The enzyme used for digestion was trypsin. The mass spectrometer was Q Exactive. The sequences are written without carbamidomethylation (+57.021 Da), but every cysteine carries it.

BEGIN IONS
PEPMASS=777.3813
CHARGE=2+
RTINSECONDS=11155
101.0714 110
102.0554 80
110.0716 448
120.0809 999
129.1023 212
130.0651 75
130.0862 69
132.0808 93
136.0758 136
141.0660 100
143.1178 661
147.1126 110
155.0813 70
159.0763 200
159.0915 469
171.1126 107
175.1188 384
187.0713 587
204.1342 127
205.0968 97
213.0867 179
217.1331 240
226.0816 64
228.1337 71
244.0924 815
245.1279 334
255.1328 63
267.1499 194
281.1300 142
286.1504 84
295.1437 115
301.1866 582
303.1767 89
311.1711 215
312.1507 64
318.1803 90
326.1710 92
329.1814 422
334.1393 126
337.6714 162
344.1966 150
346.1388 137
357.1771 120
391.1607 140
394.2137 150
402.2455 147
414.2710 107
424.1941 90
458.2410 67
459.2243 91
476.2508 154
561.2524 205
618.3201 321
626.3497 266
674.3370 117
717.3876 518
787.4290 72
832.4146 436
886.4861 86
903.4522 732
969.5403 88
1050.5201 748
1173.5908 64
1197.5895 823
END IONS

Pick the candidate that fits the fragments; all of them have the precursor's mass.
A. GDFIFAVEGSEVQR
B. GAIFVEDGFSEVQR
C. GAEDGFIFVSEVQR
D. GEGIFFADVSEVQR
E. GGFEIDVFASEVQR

It is D, GEGIFFADVSEVQR.

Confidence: 99%
Marked peaks: 175.1188 y1, 303.1767 y2, 402.2455 y3, 618.3201 y5, 717.3876 y6, 832.4146 y7, 903.4522 y8, 1050.5201 y9, 1197.5895 y10, 187.0713 b2, 244.0924 b3, 357.1771 b4, 286.1504 y2-NH3, 226.0816 b3-H2O, 159.0763 a2, 329.1814 a4, 143.1178 internal-GI-CO, 171.1126 internal-GI, 228.1337 internal-VQ, 267.1499 internal-FF-CO, 295.1437 internal-FF, 318.1803 internal-GIF, 334.1393 internal-FAD, 101.0714 Q immonium, 102.0554 E immonium, 120.0809 F immonium